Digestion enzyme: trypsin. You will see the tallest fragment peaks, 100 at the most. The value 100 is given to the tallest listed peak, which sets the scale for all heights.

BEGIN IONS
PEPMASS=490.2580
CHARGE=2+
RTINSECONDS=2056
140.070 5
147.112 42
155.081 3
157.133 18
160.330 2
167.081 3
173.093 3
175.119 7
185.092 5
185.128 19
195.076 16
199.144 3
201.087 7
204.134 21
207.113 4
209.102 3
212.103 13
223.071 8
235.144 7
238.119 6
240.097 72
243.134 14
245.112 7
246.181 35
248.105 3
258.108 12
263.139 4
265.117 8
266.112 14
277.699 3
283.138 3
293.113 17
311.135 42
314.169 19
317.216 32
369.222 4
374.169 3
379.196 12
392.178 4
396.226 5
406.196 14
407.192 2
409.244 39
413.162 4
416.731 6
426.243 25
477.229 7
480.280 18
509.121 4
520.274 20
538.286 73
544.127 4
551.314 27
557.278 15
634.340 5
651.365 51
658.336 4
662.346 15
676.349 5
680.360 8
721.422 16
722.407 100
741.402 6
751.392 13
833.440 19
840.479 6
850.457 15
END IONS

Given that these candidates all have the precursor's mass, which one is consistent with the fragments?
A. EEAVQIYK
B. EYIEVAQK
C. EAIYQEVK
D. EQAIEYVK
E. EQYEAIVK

Candidate D. b and y ions that find a matching peak: 4 for A, 4 for B, 6 for C, 8 for D and 5 for E.

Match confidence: 99%
Matched peaks: 147.112 -> y(1); 157.133 -> int. AI-CO; 185.128 -> int. AI; 235.144 -> int. YV-CO; 240.097 -> b(2)-H2O; 243.134 -> int. IE; 246.181 -> y(2); 258.108 -> b(2); 263.139 -> int. YV; 265.117 -> int. EY-CO; 293.113 -> int. EY; 311.135 -> b(3)-H2O; 314.169 -> int. AIE; 374.169 -> int. EYV-H2O; 392.178 -> int. EYV; 406.196 -> int. IEY; 409.244 -> y(3); 416.731 -> y(7)-H2O++; 520.274 -> y(4)-H2O; 538.286 -> y(4); 634.340 -> y(5)-NH3; 651.365 -> y(5); 722.407 -> y(6); 833.440 -> y(7)-NH3; 850.457 -> y(7)
Probable co-eluting peptide: ETAEAYLGK, 2+, precursor 491.25. Ions: 204.134 -> y(2); 317.216 -> y(3); 480.280 -> y(4); 551.314 -> y(5); 680.360 -> y(6); 751.392 -> y(7)